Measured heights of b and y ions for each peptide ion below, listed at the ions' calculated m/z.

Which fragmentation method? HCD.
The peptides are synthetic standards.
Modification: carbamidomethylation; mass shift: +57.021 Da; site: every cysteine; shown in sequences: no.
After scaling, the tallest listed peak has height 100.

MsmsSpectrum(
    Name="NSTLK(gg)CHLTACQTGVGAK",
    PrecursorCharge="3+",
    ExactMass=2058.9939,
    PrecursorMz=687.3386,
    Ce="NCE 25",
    peakList=[(147.113, 9.0, "y(1)+"), (202.082, 21.0, "b(2)+"), (275.171, 7.0, "y(3)+"), (303.130, 7.0, "b(3)+"), (374.240, 5.0, "y(4)+"), (446.221, 6.0, "y(9)++"), (534.766, 9.0, "b(8)++"), (585.290, 6.0, "b(9)++"), (620.809, 6.0, "b(10)++"), (621.817, 8.0, "y(12)++"), (658.352, 10.0, "b(5)+"), (660.367, 9.0, "y(7)+"), (701.832, 24.0, "y(13)++"), (820.398, 9.0, "y(8)+"), (822.901, 52.0, "y(14)++"), (879.443, 57.0, "y(15)++"), (891.435, 17.0, "y(9)+"), (929.967, 100.0, "y(16)++"), (957.451, 9.0, "b(17)++"), (973.483, 18.0, "y(17)++"), (992.483, 23.0, "y(10)+")]
)

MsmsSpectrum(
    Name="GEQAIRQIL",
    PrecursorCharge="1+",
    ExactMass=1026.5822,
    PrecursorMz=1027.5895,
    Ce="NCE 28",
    peakList=[(386.167, 26.0, "b(4)+"), (499.251, 14.0, "b(5)+"), (529.346, 11.0, "y(4)+"), (655.352, 65.0, "b(6)+"), (713.467, 12.0, "y(6)+"), (783.411, 26.0, "b(7)+"), (841.525, 100.0, "y(7)+"), (896.495, 47.0, "b(8)+")]
)

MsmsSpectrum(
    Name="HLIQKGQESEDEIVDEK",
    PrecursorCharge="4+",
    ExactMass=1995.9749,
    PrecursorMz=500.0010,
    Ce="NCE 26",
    peakList=[(147.113, 9.0, "y(1)+"), (245.629, 7.0, "y(4)++"), (251.150, 14.0, "b(2)+"), (276.155, 24.0, "y(2)+"), (302.171, 10.0, "y(5)++"), (364.234, 7.0, "b(3)+"), (391.182, 30.0, "y(3)+"), (467.759, 3.0, "b(8)++"), (490.251, 100.0, "y(4)+"), (492.293, 4.0, "b(4)+"), (511.275, 3.0, "b(9)++"), (575.796, 14.0, "b(10)++"), (603.335, 30.0, "y(5)+"), (633.310, 59.0, "b(11)++"), (697.831, 82.0, "b(12)++"), (732.377, 7.0, "y(6)+"), (754.373, 7.0, "b(13)++")]
)

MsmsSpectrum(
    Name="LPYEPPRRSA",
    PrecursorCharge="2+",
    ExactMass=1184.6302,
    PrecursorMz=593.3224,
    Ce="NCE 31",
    peakList=[(211.144, 10.0, "b(2)+"), (333.188, 6.0, "y(3)+"), (342.201, 100.0, "y(6)++"), (374.207, 7.0, "b(3)+"), (406.722, 4.0, "y(7)++"), (488.254, 7.0, "y(8)++"), (503.250, 34.0, "b(4)+"), (505.283, 6.0, "b(8)++"), (536.780, 76.0, "y(9)++"), (548.799, 9.0, "b(9)++"), (683.395, 55.0, "y(6)+"), (812.437, 4.0, "y(7)+"), (853.457, 2.0, "b(7)+"), (975.501, 14.0, "y(8)+"), (1072.553, 4.0, "y(9)+")]
)

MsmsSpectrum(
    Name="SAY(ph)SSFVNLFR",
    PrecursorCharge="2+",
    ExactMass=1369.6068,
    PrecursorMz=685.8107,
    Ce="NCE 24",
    peakList=[(159.076, 47.0, "b(2)+"), (175.119, 22.0, "y(1)+"), (322.187, 46.0, "y(2)+"), (402.106, 88.0, "b(3)+"), (435.271, 22.0, "y(3)+"), (489.138, 37.0, "b(4)+"), (549.314, 99.0, "y(4)+"), (576.170, 13.0, "b(5)+"), (606.776, 33.0, "y(9)++"), (642.295, 23.0, "y(10)++"), (648.383, 71.0, "y(5)+"), (723.239, 16.0, "b(6)+"), (795.451, 63.0, "y(6)+"), (822.307, 18.0, "b(7)+"), (882.483, 64.0, "y(7)+"), (936.350, 7.0, "b(8)+"), (969.515, 100.0, "y(8)+"), (1049.434, 15.0, "b(9)+"), (1196.502, 6.0, "b(10)+"), (1212.545, 89.0, "y(9)+")]
)

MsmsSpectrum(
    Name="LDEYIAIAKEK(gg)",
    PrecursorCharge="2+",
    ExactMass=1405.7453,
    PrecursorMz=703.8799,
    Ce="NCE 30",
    peakList=[(229.118, 34.0, "b(2)+"), (261.156, 9.0, "y(1)+"), (358.161, 46.0, "b(3)+"), (390.198, 10.0, "y(2)+"), (518.293, 30.0, "y(3)+"), (521.224, 35.0, "b(4)+"), (589.330, 56.0, "y(4)+"), (634.308, 6.0, "b(5)+"), (702.414, 40.0, "y(5)+"), (705.345, 11.0, "b(6)+"), (773.452, 100.0, "y(6)+"), (818.429, 2.0, "b(7)+"), (886.536, 35.0, "y(7)+"), (1049.599, 12.0, "y(8)+"), (1146.604, 2.0, "b(10)+"), (1178.642, 3.0, "y(9)+"), (1293.668, 2.0, "y(10)+")]
)